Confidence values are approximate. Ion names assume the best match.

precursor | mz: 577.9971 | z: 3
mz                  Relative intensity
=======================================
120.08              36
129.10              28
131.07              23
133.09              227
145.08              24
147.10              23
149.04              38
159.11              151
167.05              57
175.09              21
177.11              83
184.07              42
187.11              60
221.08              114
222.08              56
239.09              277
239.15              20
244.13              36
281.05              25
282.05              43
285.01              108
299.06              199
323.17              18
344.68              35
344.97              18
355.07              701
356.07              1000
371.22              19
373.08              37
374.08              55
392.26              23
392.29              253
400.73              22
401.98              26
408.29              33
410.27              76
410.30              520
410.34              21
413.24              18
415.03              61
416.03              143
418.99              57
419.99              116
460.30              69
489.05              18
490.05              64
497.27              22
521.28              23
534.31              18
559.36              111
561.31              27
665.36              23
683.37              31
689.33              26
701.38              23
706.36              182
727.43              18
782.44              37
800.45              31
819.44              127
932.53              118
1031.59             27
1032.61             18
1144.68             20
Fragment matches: 120.08 = Imm-F, 159.11 = a2, 187.11 = b2, 244.13 = b3, 521.28 = y5, 683.37 = b8-18, 689.33 = y7-17, 701.38 = b8, 706.36 = y7, 782.44 = b9-18, 800.45 = b9, 819.44 = y8, 932.53 = y9, 1031.59 = y10, 1032.61 = y10 iso1, 1144.68 = y11
Match: SVGVSGTLVLLQGARGFA (90%)
Calculated monoisotopic mass: 1730.9679 Da
Cleavages seen: 8 of 17
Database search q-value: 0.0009
Protein match: Monocyte differentiation antigen CD14 (CD14, P08571)
Protein positions: 358-375

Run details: Material from Homo sapiens was analysed. Sample conditions: material: tumor tissue; clinical group: clear cell renal cell carcinoma; extract: HLA class II peptides (Tü39 and L243 immunoprecipitation). Protease treatment was omitted before the peptides were measured. Acquisition details: instrument LTQ Orbitrap, fragmentation HCD.